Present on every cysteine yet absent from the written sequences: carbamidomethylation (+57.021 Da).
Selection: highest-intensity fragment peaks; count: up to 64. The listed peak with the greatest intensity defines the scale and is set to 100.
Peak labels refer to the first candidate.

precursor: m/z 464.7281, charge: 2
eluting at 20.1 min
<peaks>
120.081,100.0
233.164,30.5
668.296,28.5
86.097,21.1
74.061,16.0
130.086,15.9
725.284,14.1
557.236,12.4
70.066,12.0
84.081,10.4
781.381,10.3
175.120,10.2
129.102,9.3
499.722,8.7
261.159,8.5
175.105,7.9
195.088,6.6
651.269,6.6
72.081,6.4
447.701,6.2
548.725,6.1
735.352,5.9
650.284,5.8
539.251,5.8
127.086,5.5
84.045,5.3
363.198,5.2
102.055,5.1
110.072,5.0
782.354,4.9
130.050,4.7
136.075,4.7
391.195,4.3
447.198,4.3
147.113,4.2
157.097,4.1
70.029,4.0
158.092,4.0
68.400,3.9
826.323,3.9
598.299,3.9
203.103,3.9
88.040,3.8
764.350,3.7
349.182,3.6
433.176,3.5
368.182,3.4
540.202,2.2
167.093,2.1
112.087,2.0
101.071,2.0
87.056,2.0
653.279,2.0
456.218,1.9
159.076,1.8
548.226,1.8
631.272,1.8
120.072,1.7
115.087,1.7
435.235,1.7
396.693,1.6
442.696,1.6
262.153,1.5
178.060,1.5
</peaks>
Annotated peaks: 147.113 is y1 +K | 781.381 is y6 | 391.195 is y6^2+ | 261.159 is b2 +FL | 668.296 is b5 +QE[Cation:Na]Q | 782.354 is b6 +N | 129.102 is y1-H2O | 130.086 is y1-NH3 | 764.350 is y6-NH3 | 650.284 is b5-H2O | 651.269 is b5-NH3 | 233.164 is a2 | 456.218 is prec-NH3^2+ | 84.045 is Q-NH3 immonium | 84.081 is K-NH3 immonium | 86.097 is L/I immonium | 87.056 is N immonium | 101.071 is Q immonium | 120.081 is F immonium
Suggested sequence: FLQEQNK and a sodium ion in place of a proton (+21.982 Da), position not fixed by the fragments (low)
Precursor neutral mass: 927.442 Da

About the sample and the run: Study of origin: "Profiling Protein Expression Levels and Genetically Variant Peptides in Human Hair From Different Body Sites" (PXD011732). organism=Homo sapiens. Enzymatic digestion was performed using trypsin. Fragment spectra were generated by HCD and measured on Q Exactive.